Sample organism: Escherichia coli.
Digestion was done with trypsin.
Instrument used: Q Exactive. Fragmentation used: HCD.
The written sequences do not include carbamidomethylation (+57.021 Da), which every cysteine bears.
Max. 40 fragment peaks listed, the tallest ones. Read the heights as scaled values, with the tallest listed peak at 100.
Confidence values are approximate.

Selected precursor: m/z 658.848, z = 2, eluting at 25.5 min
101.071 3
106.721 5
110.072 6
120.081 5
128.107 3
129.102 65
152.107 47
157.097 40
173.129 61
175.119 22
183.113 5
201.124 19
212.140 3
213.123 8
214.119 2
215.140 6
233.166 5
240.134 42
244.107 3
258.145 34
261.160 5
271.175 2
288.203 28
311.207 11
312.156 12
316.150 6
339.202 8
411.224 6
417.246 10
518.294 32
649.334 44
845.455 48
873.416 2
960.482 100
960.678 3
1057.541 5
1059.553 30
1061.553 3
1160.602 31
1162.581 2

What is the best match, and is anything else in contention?
GVTVDK(cr)MTELR, probability 0.99

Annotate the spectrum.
[(175.119, "y1"), (288.203, "y2"), (417.246, "y3"), (518.294, "y4"), (649.334, "y5"), (845.455, "y6"), (960.482, "y7"), (1059.553, "y8"), (1160.602, "y9"), (157.097, "b2"), (258.145, "b3"), (271.175, "y2-NH3"), (240.134, "b3-H2O"), (339.202, "b4-H2O"), (129.102, "a2"), (173.129, "int VT-CO"), (183.113, "int VT-H2O"), (201.124, "int VT"), (312.156, "int DK(cr)"), (316.150, "int TVD"), (411.224, "int VDK(cr)")]

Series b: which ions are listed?
b2 and b3.

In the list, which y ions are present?
y1, y2, y3, y4, y5, y6, y7, y8 and y9.

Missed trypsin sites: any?
No missed sites.

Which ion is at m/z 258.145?
m/z 258.145, ion b3, the first 3 residues (GVT), charge 1+.